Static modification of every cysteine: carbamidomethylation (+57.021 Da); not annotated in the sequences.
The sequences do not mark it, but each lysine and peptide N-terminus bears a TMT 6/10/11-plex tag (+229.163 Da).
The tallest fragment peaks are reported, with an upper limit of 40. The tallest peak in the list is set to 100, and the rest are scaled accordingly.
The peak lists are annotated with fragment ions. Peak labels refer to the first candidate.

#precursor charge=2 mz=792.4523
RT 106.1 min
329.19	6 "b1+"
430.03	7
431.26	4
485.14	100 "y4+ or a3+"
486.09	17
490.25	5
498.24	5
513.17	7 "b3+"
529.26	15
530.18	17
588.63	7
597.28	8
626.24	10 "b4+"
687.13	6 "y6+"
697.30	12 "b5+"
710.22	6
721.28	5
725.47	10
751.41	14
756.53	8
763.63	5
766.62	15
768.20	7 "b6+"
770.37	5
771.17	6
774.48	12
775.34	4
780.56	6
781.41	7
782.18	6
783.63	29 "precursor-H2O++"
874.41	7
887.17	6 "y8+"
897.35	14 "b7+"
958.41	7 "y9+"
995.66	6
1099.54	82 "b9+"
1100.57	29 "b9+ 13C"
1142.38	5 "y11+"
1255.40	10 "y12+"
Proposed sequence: VLALAAESDPNVR
How sure: high
Next best: none
PTMs: only the fixed ones
Chemical formula: C66[13C]4H119N18[15N]O22
Error: +1.2 ppm
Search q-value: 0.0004
Precursor neutral mass: 1582.890 Da
Stretches of unproven order: S8-D9, P10-R13

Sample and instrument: Species in the dataset: Homo sapiens and Mus musculus. Sample conditions: material: hippocampus; tmt channels: Ubqln2 knockout and wild type littermates mixed; method: TMT10-plex SPS-MS3, Orbitrap Fusion; fraction: 9. The enzyme used for digestion was trypsin. The spectra were recorded with CID fragmentation. Low-resolution MS/MS; allow 0.5 m/z on fragment masses.